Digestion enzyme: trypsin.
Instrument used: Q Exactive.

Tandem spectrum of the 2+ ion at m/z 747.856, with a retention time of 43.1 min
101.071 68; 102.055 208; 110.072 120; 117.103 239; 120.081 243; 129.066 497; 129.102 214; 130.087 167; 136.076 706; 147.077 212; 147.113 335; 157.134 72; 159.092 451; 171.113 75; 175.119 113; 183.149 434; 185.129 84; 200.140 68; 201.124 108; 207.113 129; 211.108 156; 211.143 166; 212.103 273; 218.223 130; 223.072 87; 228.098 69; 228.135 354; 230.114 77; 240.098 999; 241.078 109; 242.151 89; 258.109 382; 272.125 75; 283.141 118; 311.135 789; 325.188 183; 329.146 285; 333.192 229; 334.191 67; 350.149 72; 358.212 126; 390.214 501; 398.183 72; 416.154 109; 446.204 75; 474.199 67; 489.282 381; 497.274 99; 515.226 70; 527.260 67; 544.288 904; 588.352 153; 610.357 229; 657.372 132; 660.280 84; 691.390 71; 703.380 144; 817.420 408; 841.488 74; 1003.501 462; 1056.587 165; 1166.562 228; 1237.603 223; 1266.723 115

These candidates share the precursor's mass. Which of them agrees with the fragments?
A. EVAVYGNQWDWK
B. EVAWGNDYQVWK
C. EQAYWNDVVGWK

EQAYWNDVVGWK (C). Ion types: b and y; matched: 2 for A, 2 for B and 12 for C.

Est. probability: 0.99
Marked peaks: 147.113 = y1 +K, 333.192 = y2 +W, 390.214 = y3 +G, 489.282 = y4 +V, 588.352 = y5 +V, 703.380 = y6 +D, 817.420 = y7 +N, 1003.501 = y8 +W, 1166.562 = y9 +Y, 1237.603 = y10 +A, 258.109 = b2 +EQ, 329.146 = b3 +A, 129.102 = y1-H2O, 130.087 = y1-NH3, 240.098 = b2-H2O, 311.135 = b3-H2O, 474.199 = b4-H2O, 660.280 = b5-H2O, 102.055 = a1, 230.114 = a2, 350.149 = int YW, 416.154 = int WND, 515.226 = int WNDV, 101.071 = imm. Q, 136.076 = imm. Y, 159.092 = imm. W